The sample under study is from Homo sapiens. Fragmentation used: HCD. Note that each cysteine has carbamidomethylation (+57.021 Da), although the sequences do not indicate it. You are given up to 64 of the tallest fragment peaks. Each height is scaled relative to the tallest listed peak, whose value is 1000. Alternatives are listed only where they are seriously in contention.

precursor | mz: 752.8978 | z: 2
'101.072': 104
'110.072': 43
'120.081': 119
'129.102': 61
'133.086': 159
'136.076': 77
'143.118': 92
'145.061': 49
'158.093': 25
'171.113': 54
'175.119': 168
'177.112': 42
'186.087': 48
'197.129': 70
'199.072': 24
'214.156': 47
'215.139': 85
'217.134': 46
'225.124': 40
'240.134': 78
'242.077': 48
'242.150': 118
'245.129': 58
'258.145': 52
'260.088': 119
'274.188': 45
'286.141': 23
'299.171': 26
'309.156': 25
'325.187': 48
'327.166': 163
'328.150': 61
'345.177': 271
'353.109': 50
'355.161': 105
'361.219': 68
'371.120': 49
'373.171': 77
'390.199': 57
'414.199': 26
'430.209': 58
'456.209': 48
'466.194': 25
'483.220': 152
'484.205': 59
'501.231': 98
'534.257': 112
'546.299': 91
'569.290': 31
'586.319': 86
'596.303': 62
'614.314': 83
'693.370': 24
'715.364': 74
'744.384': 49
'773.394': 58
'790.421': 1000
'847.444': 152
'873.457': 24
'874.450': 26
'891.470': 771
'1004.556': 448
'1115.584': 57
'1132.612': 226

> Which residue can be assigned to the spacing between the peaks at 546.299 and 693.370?
They sit 147.071 apart, and that matches phenylalanine (F) (residue mass 147.068).

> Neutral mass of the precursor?
(m/z − 1.00728) × 2 = 1503.781 Da.

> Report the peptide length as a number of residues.
A total of 14 residues.

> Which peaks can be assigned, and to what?
175.12 (y1+ +R), 274.19 (y2+ +V), 361.22 (y3+ +S), 546.30 (y5+ +GQ), 693.37 (y6+ +F), 790.42 (y7+ +P), 891.47 (y8+ +T), 1004.56 (y9+ +I), 1132.61 (y10+ +Q), 260.09 (b3+ +SN[Deamidated]G), 373.17 (b4+ +L), 501.23 (b5+ +Q), 614.31 (b6+ +I), 715.36 (b7+ +T), 158.09 (y1-NH3+), 773.39 (y7-NH3+), 873.46 (y8-H2O+), 874.45 (y8-NH3+), 1115.58 (y10-NH3+), 242.08 (b3-H2O+), 355.16 (b4-H2O+), 483.22 (b5-H2O+), 484.21 (b5-NH3+), 596.30 (b6-H2O+), 345.18 (a4+), 586.32 (a6+), 744.38 (prec-NH3++), 143.12 (int GL-CO), 171.11 (int GL), 186.09 (int GQ), 197.13 (int IT-H2O), 214.16 (int LQ-CO), 215.14 (int IT), 217.13 (int PF-CO), 242.15 (int LQ), 245.13 (int PF), 286.14 (int N[Deamidated]GL), 299.17 (int GLQ), 414.20 (int N[Deamidated]GLQ), 430.21 (int PFGQ), 101.07 (imm Q), 120.08 (imm F)

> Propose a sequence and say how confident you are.
SN[Deamidated]GLQITPFGQSVR (near certain)